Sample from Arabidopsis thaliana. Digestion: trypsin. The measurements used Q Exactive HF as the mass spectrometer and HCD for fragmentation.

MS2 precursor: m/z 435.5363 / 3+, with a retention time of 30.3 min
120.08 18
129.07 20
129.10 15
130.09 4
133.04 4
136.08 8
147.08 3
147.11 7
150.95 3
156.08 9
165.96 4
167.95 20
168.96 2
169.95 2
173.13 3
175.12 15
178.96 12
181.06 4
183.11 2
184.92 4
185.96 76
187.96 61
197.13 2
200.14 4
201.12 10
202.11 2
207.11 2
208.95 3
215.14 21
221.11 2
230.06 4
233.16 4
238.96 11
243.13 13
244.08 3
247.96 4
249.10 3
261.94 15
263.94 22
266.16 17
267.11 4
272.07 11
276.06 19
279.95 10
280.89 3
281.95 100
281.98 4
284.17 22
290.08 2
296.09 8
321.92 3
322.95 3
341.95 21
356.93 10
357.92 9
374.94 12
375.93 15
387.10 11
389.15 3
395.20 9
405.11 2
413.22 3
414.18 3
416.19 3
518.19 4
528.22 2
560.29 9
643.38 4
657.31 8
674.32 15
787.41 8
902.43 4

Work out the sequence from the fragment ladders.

The neutral mass calculated from the precursor m/z 435.5363 and charge 3+ is 1303.587 Da.

y-ion ladder, read starting at the C-terminus, from H2O plus a proton (19.018):
y1 147.11: +128.09 = K
y2 284.17: +137.06 = H
y3 413.22: +129.05 = E
y4 560.29: +147.07 = F
y5 674.32: +114.03 = N
y6 787.41: +113.09 = L/I
y7 902.43: +115.02 = D
From the last y ion up to MH+: 402.16 = residues left unassigned

From the N-terminus, the b series, with one proton (1.007) as its origin:
b2 243.13: +242.12 = maybe E + L/I, or K + N; order not shown
b4 518.19: +275.06 = maybe C(+57.02) + D; order not shown

b 243.13 plus y 902.43 differs from the neutral mass plus two protons by 160.04 = C(+57.02)

Partial sequence: (242.12 Da)C[Carbamidomethyl]DLNFEHK. Leu and Ile weigh the same, so both are written L.

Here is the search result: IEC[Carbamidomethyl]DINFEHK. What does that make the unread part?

The gap of 242.12 is IE, calculated 242.127.
The peptide's calculated mass is 1303.587 Da.

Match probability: 99%
Fragment annotation:
120.08: imm F
129.10: y1-H2O
130.09: y1-NH3
133.04: imm C(cam)
147.11: y1
207.11: y3++
215.14: a2
243.13: b2
266.16: y2-H2O
284.17: y2
395.20: y3-H2O
413.22: y3
518.19: b4
560.29: y4
657.31: y5-NH3
674.32: y5
787.41: y6
902.43: y7